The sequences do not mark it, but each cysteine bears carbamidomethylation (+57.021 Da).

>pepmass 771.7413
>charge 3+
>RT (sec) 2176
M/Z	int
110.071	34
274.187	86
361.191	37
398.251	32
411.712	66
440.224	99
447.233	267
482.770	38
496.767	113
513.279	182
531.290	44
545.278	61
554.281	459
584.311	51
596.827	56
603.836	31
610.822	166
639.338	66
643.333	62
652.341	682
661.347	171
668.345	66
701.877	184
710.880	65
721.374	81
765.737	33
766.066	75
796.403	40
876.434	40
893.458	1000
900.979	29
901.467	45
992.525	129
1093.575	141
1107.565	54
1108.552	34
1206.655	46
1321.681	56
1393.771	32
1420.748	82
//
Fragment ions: {"Imm-H": 110.071, "y2": 274.187, "b6++": 361.191, "b3": 398.251, "b7++": 411.712, "b8++": 440.224, "y7++": 447.233, "b9++": 496.767, "b4": 513.279, "y4": 531.290, "b10-H2O++": 545.278, "b10++": 554.281, "b5": 584.311, "y10++": 603.836, "b11++": 610.822, "b12-H2O++": 652.341, "b12++": 661.347, "y5": 668.345, "b13-H2O++": 701.877, "b13++": 710.880, "b6": 721.374, "precursor-H2O+++": 765.737, "precursor-NH3+++": 766.066, "y6": 796.403, "y7-NH3": 876.434, "y7": 893.458, "y16++": 900.979, "b9": 992.525, "y9": 1093.575, "y10": 1206.655, "b12": 1321.681, "b13": 1420.748}
Proposed peptide: RLQN[Deamidated]AHTGLDLTVPQHQEVR [0.98]
Modified residues: deamidation on N4
Molecular formula: C98H161N33O32
Calculated mass: 2312.1985 Da
From protein: HCLS1-binding protein 3 (HS1BP3, Q53T59)
Protein positions: 12-31
Species: Homo sapiens
Observed mass: 2312.202 Da
Residues whose order the peaks leave open: R1-Q3, Q17-E18, V19-R20

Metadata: The sample material stems from Homo sapiens. Proteins were cut into peptides with trypsin. Peptide fragmentation: HCD.